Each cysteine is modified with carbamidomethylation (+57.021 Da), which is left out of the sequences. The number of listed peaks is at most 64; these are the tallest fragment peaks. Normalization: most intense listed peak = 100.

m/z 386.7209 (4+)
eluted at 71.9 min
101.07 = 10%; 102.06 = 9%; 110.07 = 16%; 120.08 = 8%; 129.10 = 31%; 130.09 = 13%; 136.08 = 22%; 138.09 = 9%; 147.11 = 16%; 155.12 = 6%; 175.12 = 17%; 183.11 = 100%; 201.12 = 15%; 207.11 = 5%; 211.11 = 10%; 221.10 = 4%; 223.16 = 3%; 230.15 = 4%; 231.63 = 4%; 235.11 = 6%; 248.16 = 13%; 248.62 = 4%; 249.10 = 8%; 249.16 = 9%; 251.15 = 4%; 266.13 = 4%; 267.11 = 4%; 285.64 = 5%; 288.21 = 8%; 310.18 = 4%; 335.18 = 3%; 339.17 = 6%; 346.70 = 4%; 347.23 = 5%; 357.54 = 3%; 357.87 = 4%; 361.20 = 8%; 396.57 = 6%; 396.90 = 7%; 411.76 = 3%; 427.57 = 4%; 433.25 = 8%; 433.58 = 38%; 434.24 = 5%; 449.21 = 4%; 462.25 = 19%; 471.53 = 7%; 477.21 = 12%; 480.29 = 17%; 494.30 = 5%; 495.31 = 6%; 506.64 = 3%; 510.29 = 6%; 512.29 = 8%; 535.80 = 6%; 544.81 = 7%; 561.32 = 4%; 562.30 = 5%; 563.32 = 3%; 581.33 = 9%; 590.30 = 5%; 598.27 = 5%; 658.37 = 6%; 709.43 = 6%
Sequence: EVQVEHIKAYVTK (0.99)
Mass error: +9.0 ppm
Bond coverage: 10 of 12
Source protein: Carboxymethylenebutenolidase homolog (CMBL, Q96DG6)
Position in protein: 24-36
Precursor neutral mass: 1542.854 Da
Order not fixed by the main ion series: E1-Q3
Fragment assignments:
| m/z | ion |
|---|---|
| 101.07 | Q immonium |
| 102.06 | a1 |
| 110.07 | H immonium |
| 129.10 | y1-H2O |
| 130.09 | y1-NH3 |
| 136.08 | Y immonium |
| 147.11 | y1 |
| 201.12 | a2 |
| 211.11 | b2-H2O |
| 230.15 | y2-H2O |
| 248.16 | y2 |
| 339.17 | b3-H2O |
| 346.70 | y6-NH3(2+) |
| 347.23 | y3 |
| 396.57 | y10(3+) |
| 396.90 | y10(3+) M+1 |
| 411.76 | y7(2+) |
| 480.29 | y8(2+) |
| 510.29 | y4 |
| 535.80 | y9-H2O(2+) |
| 544.81 | y9(2+) |
| 563.32 | y5-H2O |
| 581.33 | y5 |
| 709.43 | y6 |

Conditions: Organism of origin: Homo sapiens. Protease for the digest: trypsin. Ion dissociation was performed by HCD.